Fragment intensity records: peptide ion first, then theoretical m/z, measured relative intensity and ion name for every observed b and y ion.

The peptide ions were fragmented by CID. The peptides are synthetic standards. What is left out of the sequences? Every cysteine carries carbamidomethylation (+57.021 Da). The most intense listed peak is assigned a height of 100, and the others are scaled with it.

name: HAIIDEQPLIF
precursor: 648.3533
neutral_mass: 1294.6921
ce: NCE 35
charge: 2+
masses: [209.1033, 279.1703, 322.1874, 340.1741, 392.2544, 404.2034, 435.2714, 452.7298, 489.3072, 509.2718, 550.2984, 565.8138, 617.3657, 679.3409, 746.4083, 807.3995, 861.4352, 904.4523, 974.5193, 1017.5364, 1087.6034, 1130.6205, 1158.6405]
heights: [1, 2, 1, 1, 1, 1, 1, 4, 9, 21, 1, 100, 2, 1, 1, 13, 1, 1, 1, 12, 1, 2, 1]
ion: ["b2", "y2", "b3", "b6 2+", "y3", "b7 2+", "b4", "b8 2+", "y4", "b9 2+", "b5", "b10 2+", "y5", "b6", "y6", "b7", "y7", "b8", "y8", "b9", "y9", "b10", "y10"]

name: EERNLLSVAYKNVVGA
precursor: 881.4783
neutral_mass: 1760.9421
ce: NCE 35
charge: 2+
masses: [246.1448, 259.0925, 345.2133, 411.2294, 415.1936, 459.2562, 471.2562, 504.2797, 506.7747, 529.2365, 587.3511, 588.3064, 617.3637, 642.3206, 652.3539, 674.3852, 709.3754, 750.4145, 752.4357, 755.4046, 758.9095, 808.4437, 816.9570, 821.4516, 836.9545, 842.4366, 920.5200, 941.5051, 1007.5520, 1012.5422, 1120.6361, 1175.6055, 1233.7201, 1303.7004, 1347.7631, 1417.7434, 1503.8641, 1516.8118, 1615.8802, 1632.9067, 1672.9017]
heights: [1, 1, 1, 1, 2, 3, 2, 1, 2, 5, 19, 5, 1, 12, 5, 3, 48, 33, 17, 61, 62, 25, 44, 22, 19, 22, 5, 100, 13, 85, 3, 96, 1, 37, 2, 2, 1, 1, 1, 1, 1]
ion: ["y3", "b2", "y4", "y8 2+", "b3", "y5", "b8 2+", "y10 2+", "b9 2+", "b4", "y6", "b10 2+", "y12 2+", "b5", "b11 2+", "y13 2+", "b12 2+", "y7", "y14 2+", "b6", "b13 2+", "b14 2+", "y15 2+", "y8", "b15 2+", "b7", "y9", "b8", "y10", "b9", "y11", "b10", "y12", "b11", "y13", "b12", "y14", "b13", "b14", "y15", "b15"]

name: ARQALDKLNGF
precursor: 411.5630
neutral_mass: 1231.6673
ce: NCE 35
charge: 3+
masses: [166.0863, 178.6057, 214.1242, 223.1077, 228.1455, 270.6663, 289.6685, 328.1797, 337.1506, 347.1819, 356.2041, 392.2272, 403.7240, 427.2412, 448.7693, 450.2347, 503.2718, 505.7907, 534.3015, 540.3253, 578.3297, 581.3224, 655.3522, 693.3566, 783.4471, 806.4407]
heights: [24, 1, 9, 8, 2, 80, 1, 15, 2, 5, 10, 4, 5, 40, 10, 2, 1, 22, 100, 8, 5, 1, 4, 32, 1, 1]
ion: ["y1", "b3 2+", "b4 2+", "y2", "b2", "b5 2+", "y5 2+", "b6 2+", "y3", "y6 2+", "b3", "b7 2+", "y7 2+", "b4", "b8 2+", "y4", "y9 2+", "b9 2+", "b10 2+", "b5", "y5", "y10 2+", "b6", "y6", "b7", "y7"]

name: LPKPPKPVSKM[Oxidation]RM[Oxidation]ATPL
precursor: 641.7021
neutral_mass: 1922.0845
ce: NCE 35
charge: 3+
masses: [211.1441, 229.1547, 330.2024, 331.2234, 339.2391, 379.7498, 401.2395, 426.2093, 429.2840, 436.2918, 490.2568, 533.3446, 533.7728, 536.8475, 548.2748, 583.3070, 610.3652, 631.8334, 661.4396, 688.4158, 695.8809, 704.3760, 744.4073, 758.4923, 761.9335, 792.9337, 797.4520, 847.9758, 851.4114, 856.9811, 857.5607, 896.5023, 905.5075, 944.5928, 979.5063, 1066.5383, 1072.6877, 1165.6068, 1262.6595, 1375.8242]
heights: [2, 10, 1, 1, 7, 1, 1, 1, 1, 1, 1, 1, 2, 2, 2, 3, 4, 1, 1, 1, 1, 1, 5, 1, 6, 100, 4, 18, 3, 19, 19, 1, 3, 1, 1, 1, 1, 1, 1, 1]
ion: ["b2", "y2", "y3", "b6 2+", "b3", "b7 2+", "y4", "y7 2+", "b8 2+", "b4", "y8 2+", "b5", "y9 2+", "b10 2+", "y5", "y10 2+", "b11 2+", "y11 2+", "b6", "b12 2+", "y12 2+", "y6", "y13 2+", "b7", "b13 2+", "y14 2+", "b14 2+", "b15 2+", "y7", "y15 2+", "b8", "b16 2+", "y16 2+", "b9", "y8", "y9", "b10", "y10", "y11", "b12"]

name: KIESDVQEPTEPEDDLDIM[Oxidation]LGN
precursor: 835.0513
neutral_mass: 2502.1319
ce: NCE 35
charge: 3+
masses: [242.1863, 287.1476, 303.1663, 371.2289, 400.7111, 450.2017, 458.2609, 465.2324, 513.7587, 563.2858, 564.2826, 573.2878, 628.8039, 672.3563, 677.3303, 678.3127, 741.8516, 791.3968, 799.3651, 800.4149, 856.8785, 906.4237, 913.4205, 929.4575, 1021.4507, 1026.5103, 1027.4761, 1100.9938, 1127.5579, 1150.4933, 1157.5358, 1186.0465, 1247.5460, 1256.6005, 1353.6532, 1376.5886, 1477.6362, 1482.6958, 1574.6891, 1703.7317, 1940.8607]
heights: [1, 1, 5, 1, 1, 19, 2, 5, 2, 5, 3, 3, 29, 10, 3, 11, 9, 27, 8, 32, 4, 3, 9, 100, 5, 4, 13, 28, 6, 2, 21, 40, 26, 4, 1, 2, 1, 1, 3, 1, 1]
ion: ["b2", "b5 2+", "y3", "b3", "b7 2+", "y4", "b4", "b8 2+", "b9 2+", "y5", "b10 2+", "b5", "b11 2+", "b6", "b12 2+", "y6", "b13 2+", "y7", "b14 2+", "b7", "b15 2+", "y8", "b16 2+", "b8", "y9", "b9", "b18 2+", "b19 2+", "b10", "y10", "b20 2+", "b21 2+", "y11", "b11", "b12", "y12", "y13", "b13", "y14", "y15", "b17"]

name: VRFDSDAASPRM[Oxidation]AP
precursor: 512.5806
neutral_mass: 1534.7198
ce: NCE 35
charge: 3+
masses: [187.1077, 202.1263, 256.1768, 259.6397, 294.1521, 303.1557, 334.1431, 337.6682, 360.6692, 373.1867, 396.1878, 403.2452, 408.7053, 431.7063, 466.2187, 475.2223, 490.2442, 509.7347, 518.2722, 523.7487, 567.2482, 587.2970, 601.7993, 605.3042, 640.7824, 674.3290, 675.3170, 710.8355, 720.3311, 745.3661, 791.3682, 816.4033, 862.4053, 931.4302, 949.4374]
heights: [8, 1, 4, 1, 22, 2, 1, 28, 5, 20, 26, 2, 5, 50, 37, 100, 27, 1, 2, 2, 1, 72, 1, 5, 1, 52, 39, 98, 14, 10, 14, 1, 19, 1, 5]
ion: ["y2", "b3 2+", "b2", "b4 2+", "y5 2+", "b5 2+", "y3", "y6 2+", "b6 2+", "y7 2+", "b7 2+", "b3", "y8 2+", "b8 2+", "y9 2+", "b9 2+", "y4", "y10 2+", "b4", "b10 2+", "y11 2+", "y5", "b11 2+", "b5", "y12 2+", "y6", "b12 2+", "b13 2+", "b6", "y7", "b7", "y8", "b8", "y9", "b9"]

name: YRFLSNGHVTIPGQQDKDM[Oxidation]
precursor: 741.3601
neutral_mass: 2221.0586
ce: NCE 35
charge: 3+
masses: [234.1237, 262.6047, 281.0802, 320.1717, 334.1818, 391.2032, 409.1751, 419.1740, 467.7004, 488.2434, 524.2021, 524.2424, 537.7776, 574.7662, 580.3242, 588.3015, 624.3005, 644.8435, 652.2607, 667.3562, 692.8299, 721.3406, 778.3621, 780.3193, 781.3992, 821.8781, 837.3407, 838.4206, 878.4202, 907.4526, 934.3935, 951.9543, 971.5001, 975.4796, 1029.0135, 1047.4775, 1074.5480, 1148.5253, 1175.5956, 1247.5936, 1288.6797, 1384.6526, 1385.7324, 1442.7539, 1570.8125]
heights: [1, 1, 2, 1, 1, 5, 4, 1, 29, 13, 13, 13, 19, 3, 5, 18, 5, 43, 7, 5, 8, 8, 8, 9, 4, 2, 9, 8, 2, 6, 100, 4, 7, 3, 22, 8, 2, 11, 1, 3, 9, 1, 1, 1, 1]
ion: ["b3 2+", "y4 2+", "y2", "b2", "b5 2+", "b6 2+", "y3", "y7 2+", "y8 2+", "b8 2+", "y4", "y9 2+", "b9 2+", "y10 2+", "b4", "b10 2+", "y11 2+", "b11 2+", "y5", "b5", "y12 2+", "y13 2+", "y14 2+", "y6", "b6", "y15 2+", "y7", "b7", "y16 2+", "b16 2+", "y8", "y17 2+", "b17 2+", "b8", "b18 2+", "y9", "b9", "y10", "b10", "y11", "b11", "y12", "b12", "b13", "b14"]

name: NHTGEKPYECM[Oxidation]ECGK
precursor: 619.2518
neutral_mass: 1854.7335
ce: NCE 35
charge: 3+
masses: [177.0820, 204.1343, 205.5928, 247.1074, 252.1091, 270.1141, 334.1616, 353.1568, 364.1649, 382.6879, 400.6404, 410.1783, 464.2196, 465.1617, 493.2075, 528.7409, 539.2208, 546.6934, 595.2198, 640.2429, 659.2672, 667.3158, 682.2739, 746.7952, 752.2993, 764.3686, 800.2736, 802.8231, 927.4319, 929.3162, 1056.4745, 1092.3795, 1189.4323, 1216.5051, 1317.5272]
heights: [1, 1, 1, 1, 22, 1, 1, 3, 8, 1, 1, 1, 1, 1, 1, 2, 2, 1, 8, 1, 4, 2, 1, 3, 67, 1, 6, 100, 1, 3, 1, 1, 8, 1, 1]
ion: ["b3 2+", "y2", "b4 2+", "y4 2+", "b2", "b5 2+", "b6 2+", "b3", "y3", "b7 2+", "y6 2+", "b4", "b8 2+", "y7 2+", "y4", "b9 2+", "b5", "y8 2+", "y9 2+", "y5", "y10 2+", "b6", "b11 2+", "b12 2+", "y12 2+", "b7", "y6", "y13 2+", "b8", "y7", "b9", "y8", "y9", "b10", "y10"]